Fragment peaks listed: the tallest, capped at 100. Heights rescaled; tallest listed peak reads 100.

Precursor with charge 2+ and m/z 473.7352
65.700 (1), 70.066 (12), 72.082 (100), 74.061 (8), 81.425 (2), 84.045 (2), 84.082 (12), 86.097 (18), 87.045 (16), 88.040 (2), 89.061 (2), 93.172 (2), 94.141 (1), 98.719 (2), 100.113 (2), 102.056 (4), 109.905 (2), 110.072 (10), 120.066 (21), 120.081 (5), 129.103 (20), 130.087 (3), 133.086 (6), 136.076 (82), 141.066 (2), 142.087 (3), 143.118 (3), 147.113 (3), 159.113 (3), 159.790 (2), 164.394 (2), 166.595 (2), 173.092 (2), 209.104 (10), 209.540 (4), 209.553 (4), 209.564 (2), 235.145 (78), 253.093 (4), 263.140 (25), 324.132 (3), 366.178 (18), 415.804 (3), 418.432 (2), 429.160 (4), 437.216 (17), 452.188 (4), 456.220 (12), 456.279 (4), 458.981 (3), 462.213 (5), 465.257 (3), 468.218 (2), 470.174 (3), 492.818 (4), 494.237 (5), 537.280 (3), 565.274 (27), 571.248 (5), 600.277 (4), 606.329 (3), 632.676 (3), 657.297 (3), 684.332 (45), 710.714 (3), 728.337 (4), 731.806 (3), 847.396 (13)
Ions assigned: 72.082 immonium V; 74.061 immonium T; 86.097 immonium L/I; 88.040 immonium D; 102.056 y1-H2O; 110.072 immonium H; 120.066 y1; 136.076 immonium Y; 173.092 y2-H2O; 209.104 int(HA); 235.145 a2; 253.093 int(DH); 263.140 b2; 324.132 int(DHA); 366.178 int(LDH); 437.216 int(LDHA); 456.220 y5; 571.248 y6; 684.332 y7; 847.396 y8
Best match: VYLDHAGAT
Match confidence: very high
Modified residues: none; Chemical formula: C42H63N11O14; Monoisotopic mass: 945.4556 Da; Precursor error: +0.3 ppm; Cleavages seen: 5 of 8; Order not fixed by the main ion series: H5-A8

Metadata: The sample analysed here came from Homo sapiens. Digestion protocol: none (no protease). Recorded on orbitrap.